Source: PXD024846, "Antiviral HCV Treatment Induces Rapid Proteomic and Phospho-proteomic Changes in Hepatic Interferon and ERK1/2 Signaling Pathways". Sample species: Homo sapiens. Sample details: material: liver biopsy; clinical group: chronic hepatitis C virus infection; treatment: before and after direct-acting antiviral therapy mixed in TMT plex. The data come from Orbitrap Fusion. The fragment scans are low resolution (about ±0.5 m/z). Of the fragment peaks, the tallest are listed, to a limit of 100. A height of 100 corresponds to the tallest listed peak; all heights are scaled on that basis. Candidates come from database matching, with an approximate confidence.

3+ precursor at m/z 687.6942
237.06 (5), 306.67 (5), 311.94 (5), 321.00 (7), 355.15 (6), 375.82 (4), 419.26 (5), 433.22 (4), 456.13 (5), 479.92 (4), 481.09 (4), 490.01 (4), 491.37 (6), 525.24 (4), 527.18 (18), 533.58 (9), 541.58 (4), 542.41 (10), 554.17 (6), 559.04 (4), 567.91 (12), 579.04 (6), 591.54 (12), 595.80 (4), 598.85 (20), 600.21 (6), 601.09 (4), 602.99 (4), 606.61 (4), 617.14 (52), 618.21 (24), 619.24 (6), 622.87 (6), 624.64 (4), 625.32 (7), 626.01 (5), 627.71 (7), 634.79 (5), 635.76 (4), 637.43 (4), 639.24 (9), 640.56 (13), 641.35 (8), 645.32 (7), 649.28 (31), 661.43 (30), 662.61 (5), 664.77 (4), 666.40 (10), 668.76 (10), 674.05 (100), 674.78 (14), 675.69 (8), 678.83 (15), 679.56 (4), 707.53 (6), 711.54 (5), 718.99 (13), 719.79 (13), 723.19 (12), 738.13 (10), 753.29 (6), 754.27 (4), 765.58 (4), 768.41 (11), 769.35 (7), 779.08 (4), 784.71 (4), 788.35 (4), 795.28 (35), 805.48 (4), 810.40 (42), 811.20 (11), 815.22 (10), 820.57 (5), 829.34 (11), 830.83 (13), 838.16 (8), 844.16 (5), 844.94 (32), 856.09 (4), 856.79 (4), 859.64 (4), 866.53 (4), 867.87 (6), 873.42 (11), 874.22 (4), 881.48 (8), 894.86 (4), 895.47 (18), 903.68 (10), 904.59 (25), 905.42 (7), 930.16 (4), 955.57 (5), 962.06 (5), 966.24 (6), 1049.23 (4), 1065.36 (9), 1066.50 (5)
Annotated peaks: 527.18 = b3-H3PO4; 567.91 = b8-H3PO4++; 617.14 = y5 or b8++; 625.32 = b3; 674.05 = b10-H3PO4++; 718.99 = y12++; 723.19 = b10++; 738.13 = b11-H3PO4++ or b4; 768.41 = b5-H3PO4; 769.35 = b5-H3PO4 M+1; 795.28 = b12-H3PO4++; 810.40 = y14-H3PO4++; 829.34 = y7; 844.94 = b13-H3PO4++; 866.53 = b5; 881.48 = b6-H3PO4; 895.47 = b14-H3PO4++
Best match: [+229.1629]-DLS[+79.9663]IQLPRPDQNVTR
Certainty: confident
PTMs: a TMT 6/10/11-plex tag on the N-terminus and phosphorylation on S3 | Mass error: -0.5 ppm | Matched intensity: 39% | Cleavages seen: 4 of 14 | Precursor neutral mass: 2060.061 Da | Residues whose order the peaks leave open: D1-S3, I4-Q5, L6-R8, P9-D10, Q11-R15